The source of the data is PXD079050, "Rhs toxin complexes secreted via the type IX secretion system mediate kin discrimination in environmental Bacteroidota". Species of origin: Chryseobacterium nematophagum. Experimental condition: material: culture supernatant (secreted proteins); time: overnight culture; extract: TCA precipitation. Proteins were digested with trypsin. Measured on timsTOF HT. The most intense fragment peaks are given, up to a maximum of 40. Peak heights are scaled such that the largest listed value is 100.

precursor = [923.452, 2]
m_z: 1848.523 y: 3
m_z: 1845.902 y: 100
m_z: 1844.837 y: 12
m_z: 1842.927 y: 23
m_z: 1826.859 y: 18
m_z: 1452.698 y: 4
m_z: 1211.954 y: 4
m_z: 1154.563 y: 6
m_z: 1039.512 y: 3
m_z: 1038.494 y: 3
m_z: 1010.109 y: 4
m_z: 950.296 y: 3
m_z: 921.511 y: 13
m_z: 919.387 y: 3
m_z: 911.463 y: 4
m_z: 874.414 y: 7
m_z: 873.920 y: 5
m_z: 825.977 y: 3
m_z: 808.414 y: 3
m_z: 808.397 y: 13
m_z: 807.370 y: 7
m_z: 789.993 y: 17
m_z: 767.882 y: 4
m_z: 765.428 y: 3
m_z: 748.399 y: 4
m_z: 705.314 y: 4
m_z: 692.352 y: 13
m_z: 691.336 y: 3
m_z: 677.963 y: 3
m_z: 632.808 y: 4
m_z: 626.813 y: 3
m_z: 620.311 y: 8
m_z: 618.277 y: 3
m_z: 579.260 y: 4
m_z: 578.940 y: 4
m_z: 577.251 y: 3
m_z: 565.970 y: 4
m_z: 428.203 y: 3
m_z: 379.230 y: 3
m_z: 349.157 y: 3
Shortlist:
* VMYANIDQYKDLNMK (99%)
Mods: none; Elemental formula: C81H128N20O25S2; Backbone bonds with an ion: 10 of 14; Measured neutral mass: 1844.889 Da; Order not shown by the fragments: D11-K15
Fragment annotation: y5 620.31, y6 748.40, y7 911.46, y8 1039.51, y9 1154.56, y11++ 691.34, y12 1452.70, y13++ 808.40, y14++ 873.92, b5 579.26, b6 692.35, b7 807.37, y14++ M+1 874.41